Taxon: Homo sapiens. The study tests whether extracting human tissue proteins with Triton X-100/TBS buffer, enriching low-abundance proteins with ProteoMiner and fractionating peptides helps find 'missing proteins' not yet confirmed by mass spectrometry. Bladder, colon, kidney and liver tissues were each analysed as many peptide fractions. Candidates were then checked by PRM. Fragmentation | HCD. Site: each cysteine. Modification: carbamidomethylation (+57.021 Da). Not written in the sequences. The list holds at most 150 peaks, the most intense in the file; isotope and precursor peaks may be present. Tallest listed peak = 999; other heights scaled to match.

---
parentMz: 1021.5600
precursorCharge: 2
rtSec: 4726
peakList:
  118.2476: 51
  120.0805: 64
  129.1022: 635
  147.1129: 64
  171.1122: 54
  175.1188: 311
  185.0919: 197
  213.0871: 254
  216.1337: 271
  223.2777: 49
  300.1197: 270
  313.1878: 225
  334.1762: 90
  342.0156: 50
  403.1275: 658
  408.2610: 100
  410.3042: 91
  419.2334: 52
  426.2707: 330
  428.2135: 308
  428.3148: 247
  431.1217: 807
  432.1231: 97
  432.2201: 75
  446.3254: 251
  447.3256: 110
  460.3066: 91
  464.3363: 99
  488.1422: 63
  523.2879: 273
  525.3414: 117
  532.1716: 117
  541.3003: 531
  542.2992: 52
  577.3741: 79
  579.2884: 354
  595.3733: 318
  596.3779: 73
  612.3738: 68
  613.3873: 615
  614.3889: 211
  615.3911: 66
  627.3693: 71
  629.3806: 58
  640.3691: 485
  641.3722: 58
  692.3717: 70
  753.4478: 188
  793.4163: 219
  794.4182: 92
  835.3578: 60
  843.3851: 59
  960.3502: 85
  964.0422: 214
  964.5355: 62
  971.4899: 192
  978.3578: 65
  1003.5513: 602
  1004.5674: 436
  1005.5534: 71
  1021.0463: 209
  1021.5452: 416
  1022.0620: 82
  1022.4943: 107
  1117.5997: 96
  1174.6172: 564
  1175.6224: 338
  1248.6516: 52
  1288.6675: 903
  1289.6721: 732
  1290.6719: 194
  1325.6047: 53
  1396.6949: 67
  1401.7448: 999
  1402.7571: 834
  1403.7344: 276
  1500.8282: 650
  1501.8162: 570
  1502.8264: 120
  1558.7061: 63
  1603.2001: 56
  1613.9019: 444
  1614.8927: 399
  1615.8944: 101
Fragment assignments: y1 +R = 175.1188, y3 +QE = 432.2201, y4 +F = 579.2884, y5 +I = 692.3717, y6 +T = 793.4163, y8 +PI = 1003.5513, y9 +N = 1117.5997, y10 +G = 1174.6172, y11 +N = 1288.6675, y12 +I = 1401.7448, y13 +V = 1500.8282, y14 +L = 1613.9019, F immonium = 120.0805, y6 isotope = 794.4182, y10 isotope = 1175.6224, y11 isotope = 1289.6721, y11 2nd isotope = 1290.6719, y12 isotope = 1402.7571, y14 isotope = 1614.8927, y14 2nd isotope = 1615.8944
Leading candidate: ENGKLVINGNPITIFQER (99%)
PTMs: none
Elemental formula: C90H148N26O28
Share of listed intensity explained: 40%
Bonds covered: 12 of 17
Protein match: Glyceraldehyde-3-phosphate dehydrogenase (GAPDH, P04406)
Neutral mass: 2041.105 Da
Order taken from the database: E1-K4, P11-I12, Q16-E17